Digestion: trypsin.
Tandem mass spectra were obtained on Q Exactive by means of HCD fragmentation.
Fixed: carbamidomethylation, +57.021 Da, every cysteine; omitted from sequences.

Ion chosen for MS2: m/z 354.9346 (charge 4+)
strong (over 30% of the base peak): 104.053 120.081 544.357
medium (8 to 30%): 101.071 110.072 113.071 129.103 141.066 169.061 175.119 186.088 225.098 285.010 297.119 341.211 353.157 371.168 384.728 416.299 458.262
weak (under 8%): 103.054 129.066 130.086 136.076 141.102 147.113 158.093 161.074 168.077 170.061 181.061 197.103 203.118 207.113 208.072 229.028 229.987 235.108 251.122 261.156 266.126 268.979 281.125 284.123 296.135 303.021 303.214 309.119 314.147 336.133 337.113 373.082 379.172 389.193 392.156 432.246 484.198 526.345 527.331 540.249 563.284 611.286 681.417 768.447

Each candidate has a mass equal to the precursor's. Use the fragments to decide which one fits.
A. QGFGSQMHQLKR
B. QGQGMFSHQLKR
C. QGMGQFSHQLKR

B: QGQGMFSHQLKR. Ion types: b and y; matched: 7 for A, 12 for B and 10 for C.

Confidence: 0.99
Ion assignments: 175.119 (y1), 303.214 (y2), 416.299 (y3), 544.357 (y4), 681.417 (y5), 341.211 (y5^2+), 768.447 (y6), 384.728 (y6^2+), 458.262 (y7^2+), 186.088 (b2), 314.147 (b3), 371.168 (b4), 526.345 (y4-18), 527.331 (y4-17), 168.077 (b2-18), 169.061 (b2-17), 296.135 (b3-18), 297.119 (b3-17), 353.157 (b4-18), 484.198 (b5-18), 101.071 (a1), 158.093 (a2), 197.103 (int. SH-28), 207.113 (int. FS-28), 225.098 (int. SH), 235.108 (int. FS), 266.126 (int. HQ), 104.053 (immonium M), 110.072 (immonium H), 120.081 (immonium F)